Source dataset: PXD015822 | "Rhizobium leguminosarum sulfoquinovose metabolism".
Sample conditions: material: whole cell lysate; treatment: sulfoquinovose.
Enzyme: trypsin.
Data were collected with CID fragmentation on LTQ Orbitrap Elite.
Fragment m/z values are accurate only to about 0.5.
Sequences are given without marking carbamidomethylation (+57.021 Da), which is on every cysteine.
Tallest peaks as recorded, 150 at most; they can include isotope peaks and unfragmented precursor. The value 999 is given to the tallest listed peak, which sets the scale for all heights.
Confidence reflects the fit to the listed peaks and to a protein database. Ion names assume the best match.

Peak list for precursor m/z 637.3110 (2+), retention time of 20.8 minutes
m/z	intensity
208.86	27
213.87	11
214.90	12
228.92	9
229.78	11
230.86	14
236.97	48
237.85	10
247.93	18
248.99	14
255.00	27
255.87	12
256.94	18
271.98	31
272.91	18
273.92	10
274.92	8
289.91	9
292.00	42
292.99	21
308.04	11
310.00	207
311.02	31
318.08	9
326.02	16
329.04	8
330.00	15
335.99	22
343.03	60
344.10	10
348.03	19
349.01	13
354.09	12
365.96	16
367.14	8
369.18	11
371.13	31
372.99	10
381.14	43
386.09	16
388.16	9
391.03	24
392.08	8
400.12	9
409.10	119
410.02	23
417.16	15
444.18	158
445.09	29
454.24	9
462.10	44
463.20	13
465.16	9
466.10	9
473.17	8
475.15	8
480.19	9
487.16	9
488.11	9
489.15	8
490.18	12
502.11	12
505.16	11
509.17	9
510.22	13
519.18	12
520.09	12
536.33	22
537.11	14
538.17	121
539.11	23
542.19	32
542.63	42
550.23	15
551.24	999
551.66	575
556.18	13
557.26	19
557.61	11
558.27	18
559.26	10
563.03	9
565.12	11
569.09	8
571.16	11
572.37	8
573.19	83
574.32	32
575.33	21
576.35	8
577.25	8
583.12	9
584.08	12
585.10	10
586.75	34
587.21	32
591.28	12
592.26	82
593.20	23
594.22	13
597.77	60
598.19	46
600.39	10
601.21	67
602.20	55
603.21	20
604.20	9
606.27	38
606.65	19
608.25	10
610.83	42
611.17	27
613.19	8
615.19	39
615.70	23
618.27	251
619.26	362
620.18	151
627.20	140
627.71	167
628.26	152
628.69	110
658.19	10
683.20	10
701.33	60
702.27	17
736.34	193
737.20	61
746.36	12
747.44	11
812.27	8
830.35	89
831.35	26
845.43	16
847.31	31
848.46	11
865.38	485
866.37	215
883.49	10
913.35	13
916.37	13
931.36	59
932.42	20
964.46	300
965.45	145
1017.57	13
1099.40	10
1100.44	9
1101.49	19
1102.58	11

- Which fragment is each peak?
  y9 2+ (551.24) | y7 (865.38) | y8 (964.46) | y7 13C (866.37) | b3 (310.00) | y6 (736.34) | y4 (444.18) | precursor-H2O 2+ (628.26) | y8 13C (965.45) | b5 (538.17) | b4 (409.10) | b7 (830.35) | y5 (573.19) | y6 13C (737.20) | y3 (343.03) | b6 (701.33) | b8 (931.36) | a4 (381.14) | b3-H2O (292.00) | y10 2+ (586.75) | y5 13C (574.32) | y7-H2O (847.31) | y4 13C (445.09) | b7 13C (831.35) | b4-H2O (391.03) | b4 13C (410.02) | b5 13C (539.11) | b8 13C (932.42) | b6 13C (702.27) | y7-H2O 13C (848.46) | b4-H2O 13C (392.08)

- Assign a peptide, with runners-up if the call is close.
  TAHVEYETPAR
Probability: 0.99

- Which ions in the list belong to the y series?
  y3, y4, y5, y6, y7, y8, y9 and y10.

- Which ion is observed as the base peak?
  Assignment for m/z 551.24: y9 2+, i.e. the last 9 residues (HVEYETPAR), charge 2+.

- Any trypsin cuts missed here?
  Count: 0.

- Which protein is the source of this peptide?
  Elongation factor Tu (tuf, A0AAQ1WPD5, Rhizobium leguminosarum), residues 60 to 70; the same sequence is also encoded elsewhere (other genes: 4).